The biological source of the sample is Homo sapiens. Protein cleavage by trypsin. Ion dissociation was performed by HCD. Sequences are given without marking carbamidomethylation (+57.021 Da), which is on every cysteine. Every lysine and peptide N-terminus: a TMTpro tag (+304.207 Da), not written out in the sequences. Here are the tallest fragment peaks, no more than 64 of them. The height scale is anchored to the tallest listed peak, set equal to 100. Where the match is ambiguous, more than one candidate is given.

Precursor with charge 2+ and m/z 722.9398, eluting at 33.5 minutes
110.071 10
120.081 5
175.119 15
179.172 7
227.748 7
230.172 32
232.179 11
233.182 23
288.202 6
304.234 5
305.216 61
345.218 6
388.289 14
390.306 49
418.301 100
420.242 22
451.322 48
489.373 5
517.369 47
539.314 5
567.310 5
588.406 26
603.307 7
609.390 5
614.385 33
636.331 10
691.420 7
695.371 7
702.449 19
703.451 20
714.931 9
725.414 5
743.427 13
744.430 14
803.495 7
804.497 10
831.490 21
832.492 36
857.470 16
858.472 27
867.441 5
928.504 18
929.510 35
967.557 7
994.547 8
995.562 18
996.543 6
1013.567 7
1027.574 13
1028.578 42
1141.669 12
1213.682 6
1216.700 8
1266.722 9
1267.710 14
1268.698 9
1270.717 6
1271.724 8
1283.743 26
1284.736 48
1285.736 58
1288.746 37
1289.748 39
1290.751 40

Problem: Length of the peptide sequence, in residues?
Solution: A total of 7 residues.

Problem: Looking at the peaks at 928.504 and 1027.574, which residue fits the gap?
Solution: The separation is 99.070, consistent with valine (V) at residue mass 99.068.

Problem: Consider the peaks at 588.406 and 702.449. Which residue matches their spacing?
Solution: A residue mass of 114.043, that of asparagine (N), matches the observed gap of 114.043.

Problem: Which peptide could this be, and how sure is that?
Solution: IVANEYK
Estimated confidence: confident
Alternatives: none

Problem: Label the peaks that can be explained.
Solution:
intact tag: 305.216
a1: 390.306
b1: 418.301
y1: 451.322
a2: 489.373
b2: 517.369
b3: 588.406
y2: 614.385
b4: 702.449
y3-H2O: 725.414
y3: 743.427
a5: 803.495
b5: 831.490
y4: 857.470
y5: 928.504
b6: 994.547
y6: 1027.574

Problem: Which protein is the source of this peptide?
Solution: Bromodomain-containing protein 9 (BRD9, Q9H8M2), residues 190 to 196.

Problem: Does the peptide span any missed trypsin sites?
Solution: The peptide contains none.